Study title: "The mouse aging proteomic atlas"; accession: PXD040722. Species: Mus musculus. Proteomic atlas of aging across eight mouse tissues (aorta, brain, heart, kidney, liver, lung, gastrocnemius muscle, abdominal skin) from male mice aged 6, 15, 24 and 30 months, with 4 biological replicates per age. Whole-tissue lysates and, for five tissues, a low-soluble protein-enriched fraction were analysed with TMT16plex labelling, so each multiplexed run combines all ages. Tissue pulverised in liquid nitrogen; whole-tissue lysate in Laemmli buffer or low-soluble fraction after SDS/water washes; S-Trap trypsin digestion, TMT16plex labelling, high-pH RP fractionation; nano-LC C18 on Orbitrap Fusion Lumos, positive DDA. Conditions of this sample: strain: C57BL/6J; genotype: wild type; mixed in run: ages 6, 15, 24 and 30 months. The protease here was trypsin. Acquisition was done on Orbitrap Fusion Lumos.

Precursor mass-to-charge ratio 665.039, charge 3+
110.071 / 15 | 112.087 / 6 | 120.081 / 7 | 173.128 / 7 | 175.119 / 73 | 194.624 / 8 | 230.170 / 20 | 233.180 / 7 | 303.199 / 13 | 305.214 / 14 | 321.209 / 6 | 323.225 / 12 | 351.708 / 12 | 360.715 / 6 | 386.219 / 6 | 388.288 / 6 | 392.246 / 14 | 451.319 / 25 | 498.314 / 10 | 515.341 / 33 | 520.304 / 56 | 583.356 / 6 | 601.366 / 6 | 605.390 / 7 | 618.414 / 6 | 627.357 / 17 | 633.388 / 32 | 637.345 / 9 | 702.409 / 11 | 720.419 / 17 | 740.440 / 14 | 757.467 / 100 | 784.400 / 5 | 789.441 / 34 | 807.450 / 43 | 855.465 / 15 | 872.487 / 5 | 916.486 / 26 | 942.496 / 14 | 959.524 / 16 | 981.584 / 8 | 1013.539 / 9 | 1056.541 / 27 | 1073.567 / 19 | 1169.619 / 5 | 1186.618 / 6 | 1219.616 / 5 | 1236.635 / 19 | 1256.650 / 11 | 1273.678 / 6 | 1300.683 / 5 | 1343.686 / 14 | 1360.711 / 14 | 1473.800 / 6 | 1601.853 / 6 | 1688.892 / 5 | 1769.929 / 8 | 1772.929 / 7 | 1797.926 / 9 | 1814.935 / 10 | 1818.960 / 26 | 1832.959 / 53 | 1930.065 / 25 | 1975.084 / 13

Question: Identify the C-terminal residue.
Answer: Residue: arginine (R).

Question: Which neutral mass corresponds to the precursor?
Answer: 1992.095 Da, which is the difference m/z − 1.00728 multiplied by 3.

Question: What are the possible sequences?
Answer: [TMTpro]-SQISSINSDIEALRR - 0.99

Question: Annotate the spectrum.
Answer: y1 at 175.119; y4 at 515.341; y6 at 757.467; y7 at 872.487; y8 at 959.524; y9 at 1073.567; y11 at 1273.678; y11 2+ at 637.345; y12 at 1360.711; y13 at 1473.800; y14 at 1601.853; b1 at 392.246; b2 at 520.304; b3 at 633.388; b4 at 720.419; b5 at 807.450; b9 at 1236.635; y4-NH3 at 498.314; y5-NH3 at 627.357; y6-NH3 at 740.440; y7-NH3 at 855.465; y8-NH3 at 942.496; y9-NH3 at 1056.541; y10-NH3 at 1169.619; y11-NH3 at 1256.650; y12-NH3 at 1343.686; b4-H2O at 702.409; b5-H2O at 789.441; b9-NH3 at 1219.616; a3 at 605.390; R-NH3 immonium at 112.087; whole tag at 305.214

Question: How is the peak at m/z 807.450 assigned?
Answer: The peak at m/z 807.450 is assigned to b5, which represents the first 5 residues (SQISS), charge 1+.

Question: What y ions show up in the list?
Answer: y1, y4, y6, y7, y8, y9, y11, y12, y13 and y14.

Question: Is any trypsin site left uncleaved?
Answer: Yes, 1; the enzyme did not cut after R14.

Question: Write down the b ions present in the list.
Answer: b1, b2, b3, b4, b5 and b9.